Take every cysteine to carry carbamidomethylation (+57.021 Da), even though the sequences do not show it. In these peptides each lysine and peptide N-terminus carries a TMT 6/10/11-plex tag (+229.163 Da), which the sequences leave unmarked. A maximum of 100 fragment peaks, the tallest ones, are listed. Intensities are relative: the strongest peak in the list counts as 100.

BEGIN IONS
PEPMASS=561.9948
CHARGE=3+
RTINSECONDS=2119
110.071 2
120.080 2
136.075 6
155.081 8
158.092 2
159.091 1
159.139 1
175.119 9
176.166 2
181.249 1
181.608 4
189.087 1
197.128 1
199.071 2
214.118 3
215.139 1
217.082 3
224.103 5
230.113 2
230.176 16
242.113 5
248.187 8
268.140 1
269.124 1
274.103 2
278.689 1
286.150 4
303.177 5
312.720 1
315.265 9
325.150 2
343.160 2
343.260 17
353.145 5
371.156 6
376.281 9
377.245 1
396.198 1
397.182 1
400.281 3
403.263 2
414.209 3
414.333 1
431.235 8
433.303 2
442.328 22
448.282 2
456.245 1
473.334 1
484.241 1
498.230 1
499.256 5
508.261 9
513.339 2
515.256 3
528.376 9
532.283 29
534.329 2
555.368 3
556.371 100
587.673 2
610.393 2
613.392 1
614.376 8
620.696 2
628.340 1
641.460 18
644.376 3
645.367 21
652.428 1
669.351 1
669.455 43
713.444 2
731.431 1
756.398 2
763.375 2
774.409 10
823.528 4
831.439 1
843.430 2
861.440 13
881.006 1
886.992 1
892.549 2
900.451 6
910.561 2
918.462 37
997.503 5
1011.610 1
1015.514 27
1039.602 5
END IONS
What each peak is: 175.12 = y(1); 303.18 = y(2); 431.24 = y(3); 532.28 = y(4); 645.37 = y(5); 774.41 = y(6); 861.44 = y(7); 918.46 = y(8); 1015.51 = y(9); 508.26 = y(9)²⁺; 669.46 = b(4); 823.53 = b(6); 910.56 = b(7); 1039.60 = b(8); 158.09 = y(1)-NH3; 286.15 = y(2)-NH3; 414.21 = y(3)-NH3; 515.26 = y(4)-NH3; 628.34 = y(5)-NH3; 756.40 = y(6)-H2O; 843.43 = y(7)-H2O; 900.45 = y(8)-H2O; 997.50 = y(9)-H2O; 499.26 = y(9)-H2O²⁺; 652.43 = b(4)-NH3; 892.55 = b(7)-H2O; 155.08 = internal PG; 189.09 = internal SE-CO; 197.13 = internal IT-H2O; 199.07 = internal SE-H2O; 214.12 = internal VN; 215.14 = internal IT; 217.08 = internal SE; 224.10 = internal PGS-H2O; 230.11 = internal TQ; 242.11 = internal PGS; 274.10 = internal GSE; 371.16 = internal PGSE; 484.24 = internal PGSEI
Top hit: IVNLPGSEITQQR
Estimated confidence: 99%
Formula: C70[13C]4H127N20[15N]O23
Calculated mass: 1682.9518 Da
Precursor mass error: +6.4 ppm
Bond coverage: 9 of 12
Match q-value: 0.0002
Protein's organism: Escherichia coli
Measured neutral mass: 1682.963 Da

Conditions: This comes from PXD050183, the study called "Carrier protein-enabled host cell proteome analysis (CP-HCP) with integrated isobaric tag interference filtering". Taxon: Escherichia coli. Sample details: strain: DH5-alpha; material: cell lysate digest; medium: LB broth. The protein sample was treated with trypsin for digestion. Data were collected with HCD fragmentation on Orbitrap Fusion.